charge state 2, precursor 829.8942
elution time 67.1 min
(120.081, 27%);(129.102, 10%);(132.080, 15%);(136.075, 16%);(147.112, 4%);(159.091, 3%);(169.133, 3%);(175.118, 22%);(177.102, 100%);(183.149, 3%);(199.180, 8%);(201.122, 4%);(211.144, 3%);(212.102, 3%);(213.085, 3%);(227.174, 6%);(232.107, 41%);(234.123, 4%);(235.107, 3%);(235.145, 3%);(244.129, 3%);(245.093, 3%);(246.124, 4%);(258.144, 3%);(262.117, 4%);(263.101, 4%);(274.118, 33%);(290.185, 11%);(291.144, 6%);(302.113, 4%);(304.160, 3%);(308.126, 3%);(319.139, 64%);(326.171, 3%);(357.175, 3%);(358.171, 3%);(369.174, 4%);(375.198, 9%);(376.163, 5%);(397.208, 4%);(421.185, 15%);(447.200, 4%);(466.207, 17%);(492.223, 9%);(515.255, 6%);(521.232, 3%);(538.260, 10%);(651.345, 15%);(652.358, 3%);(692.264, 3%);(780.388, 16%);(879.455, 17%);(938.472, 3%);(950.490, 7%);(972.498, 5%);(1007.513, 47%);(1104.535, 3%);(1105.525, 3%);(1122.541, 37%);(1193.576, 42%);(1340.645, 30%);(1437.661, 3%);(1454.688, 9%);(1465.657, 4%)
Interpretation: (+57.02)-FNFADGAVELYAER
Confidence in the match: 0.85
Chemical formula: C75H107N19O24 | Monoisotopic mass: 1657.7736 Da | Intensity explained: 69% | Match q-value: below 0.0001 | Protein: 40S ribosomal protein S3 (PTTT1_LOCUS48899, A0A8J9X6S6) | Protein positions: 73-86 | Precursor neutral mass: 1657.774 Da
Peak assignments: 120.081 F immonium, 136.075 Y immonium, 175.118 y_1, 177.102 a_1, 234.123 NF-CO internal, 235.107 YA internal, 262.117 NF internal, 291.144 a_2, 302.113 b_2-NH3, 304.160 y_2, 319.139 b_2, 357.175 GAVE internal, 358.171 y_3-NH3, 375.198 y_3, 466.207 b_3, 521.232 y_4-NH3, 538.260 y_4, 651.345 y_5, 692.264 b_6-NH3, 780.388 y_6, 879.455 y_7, 950.490 y_8, 1007.513 y_9, 1104.535 y_10-H2O, 1122.541 y_10, 1193.576 y_11, 1340.645 y_12, 1437.661 y_13-NH3, 1454.688 y_13

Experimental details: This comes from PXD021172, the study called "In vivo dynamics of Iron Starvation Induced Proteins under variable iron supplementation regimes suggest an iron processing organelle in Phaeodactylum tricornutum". Organism(s): Phaeodactylum tricornutum. Proteolysis was carried out with trypsin. Mass spectrometer used: Q Exactive Plus.